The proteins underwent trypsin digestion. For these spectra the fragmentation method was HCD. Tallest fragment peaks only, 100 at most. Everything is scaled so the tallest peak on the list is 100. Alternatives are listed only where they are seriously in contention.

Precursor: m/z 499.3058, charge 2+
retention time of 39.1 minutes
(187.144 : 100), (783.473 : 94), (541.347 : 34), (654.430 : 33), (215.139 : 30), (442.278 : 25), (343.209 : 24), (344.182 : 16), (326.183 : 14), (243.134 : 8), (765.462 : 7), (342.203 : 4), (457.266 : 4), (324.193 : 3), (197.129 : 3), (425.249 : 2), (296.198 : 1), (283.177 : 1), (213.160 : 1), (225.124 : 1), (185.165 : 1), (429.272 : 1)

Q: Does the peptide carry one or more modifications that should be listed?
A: No modifications to list.

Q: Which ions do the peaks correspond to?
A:
- 343.209: y3
- 442.278: y4
- 541.347: y5
- 654.430: y6
- 783.473: y7
- 215.139: b2
- 344.182: b3
- 457.266: b4
- 326.183: y3-NH3
- 425.249: y4-NH3
- 765.462: y7-H2O
- 197.129: b2-H2O
- 187.144: a2
- 429.272: a4
- 185.165: int(LV-CO)
- 213.160: int(LV)
- 225.124: int(IE-H2O)
- 243.134: int(IE)
- 296.198: int(VVP)
- 324.193: int(ELV-H2O)
- 342.203: int(ELV)

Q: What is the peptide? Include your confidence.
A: TIELVVPAR
Match probability: 0.99
Next best: none found

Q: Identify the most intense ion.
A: That peak, m/z 187.144, is a2: the first 2 residues (TI), charge 1+, minus CO.

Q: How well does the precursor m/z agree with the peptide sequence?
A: Calculation gives m/z 499.3057, hence an error of +0.3 ppm.

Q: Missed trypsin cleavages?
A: Missed sites: 0.